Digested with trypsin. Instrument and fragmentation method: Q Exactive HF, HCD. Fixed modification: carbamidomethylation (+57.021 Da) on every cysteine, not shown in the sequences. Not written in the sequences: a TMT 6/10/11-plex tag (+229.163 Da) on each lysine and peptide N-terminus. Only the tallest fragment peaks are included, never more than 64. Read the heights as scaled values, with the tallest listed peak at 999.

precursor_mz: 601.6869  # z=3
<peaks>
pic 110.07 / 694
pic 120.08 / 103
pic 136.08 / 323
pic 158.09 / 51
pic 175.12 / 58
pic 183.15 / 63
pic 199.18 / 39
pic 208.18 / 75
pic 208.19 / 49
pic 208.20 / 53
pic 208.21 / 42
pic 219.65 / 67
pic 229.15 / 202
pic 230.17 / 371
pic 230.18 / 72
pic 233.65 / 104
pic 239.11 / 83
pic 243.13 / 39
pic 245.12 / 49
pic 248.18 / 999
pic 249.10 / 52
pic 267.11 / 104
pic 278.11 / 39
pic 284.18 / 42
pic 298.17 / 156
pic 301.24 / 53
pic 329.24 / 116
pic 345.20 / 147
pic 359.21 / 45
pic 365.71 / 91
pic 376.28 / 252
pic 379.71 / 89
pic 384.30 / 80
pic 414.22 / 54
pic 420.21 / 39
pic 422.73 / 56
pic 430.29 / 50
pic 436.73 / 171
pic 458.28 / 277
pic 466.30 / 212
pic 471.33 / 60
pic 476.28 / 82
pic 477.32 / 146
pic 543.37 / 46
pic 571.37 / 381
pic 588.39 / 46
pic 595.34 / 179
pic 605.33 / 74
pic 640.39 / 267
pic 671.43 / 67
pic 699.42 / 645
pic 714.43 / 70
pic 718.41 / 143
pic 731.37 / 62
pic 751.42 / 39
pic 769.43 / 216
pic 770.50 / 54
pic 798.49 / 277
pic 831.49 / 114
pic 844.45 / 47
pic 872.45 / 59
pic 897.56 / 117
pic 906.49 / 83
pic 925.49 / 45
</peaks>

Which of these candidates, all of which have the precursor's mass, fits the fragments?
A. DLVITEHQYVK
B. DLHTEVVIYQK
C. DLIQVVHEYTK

C, peptide DLIQVVHEYTK. Number of matched b and y ions: 3 for A, 5 for B and 11 for C.

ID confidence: firm
Annotated peaks:
mz,ion
110.07,H immonium
136.08,Y immonium
230.17,tag ion
239.11,internal-HE-CO
249.10,internal-HE-H2O
267.11,internal-HE
345.20,b1
376.28,y1
430.29,a2
458.28,b2
477.32,y2
543.37,a3
571.37,b3
640.39,y3
671.43,a4
699.42,b4
751.42,y4-H2O
769.43,y4
770.50,a5
798.49,b5
897.56,b6
906.49,y5